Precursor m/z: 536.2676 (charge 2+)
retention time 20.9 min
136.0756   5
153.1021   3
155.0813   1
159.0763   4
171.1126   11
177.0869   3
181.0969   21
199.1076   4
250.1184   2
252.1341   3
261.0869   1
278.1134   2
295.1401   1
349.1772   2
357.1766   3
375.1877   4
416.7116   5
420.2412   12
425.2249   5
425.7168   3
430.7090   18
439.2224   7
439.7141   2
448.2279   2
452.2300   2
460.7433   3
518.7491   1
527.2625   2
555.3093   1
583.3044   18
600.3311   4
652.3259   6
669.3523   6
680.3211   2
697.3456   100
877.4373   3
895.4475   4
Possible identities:
1) [TMTpro]-DYNPTAS	0.90
Chemical formula: C40[13C]7H71N9[15N]2O17
Matched intensity: 75%
Bond coverage: 4 of 6
Protein match: Hexokinase-1 (Hk1, P17710)
Protein's organism: Mus musculus
Cleavage: one end was not made by the enzyme
Fragment matches:
m/z 697.3456: b3
m/z 181.0969: int. PT-H2O
m/z 583.3044: b2
m/z 420.2412: b1
m/z 171.1126: int. PT-CO
m/z 669.3523: a3
m/z 136.0756: immonium Y
m/z 199.1076: int. PT
m/z 895.4475: b5
m/z 375.1877: y4
m/z 159.0763: y2-H2O
m/z 877.4373: b5-H2O
m/z 177.0869: y2
m/z 357.1766: y4-H2O
m/z 680.3211: b3-NH3
m/z 278.1134: int. YN
m/z 527.2625: precursor-H2O^2
m/z 250.1184: int. YN-CO
m/z 555.3093: a2

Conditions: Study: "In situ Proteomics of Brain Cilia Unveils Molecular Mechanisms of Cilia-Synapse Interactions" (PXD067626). The sample was sourced from Mus musculus. The protease here was trypsin. The peptide ions were fragmented by HCD.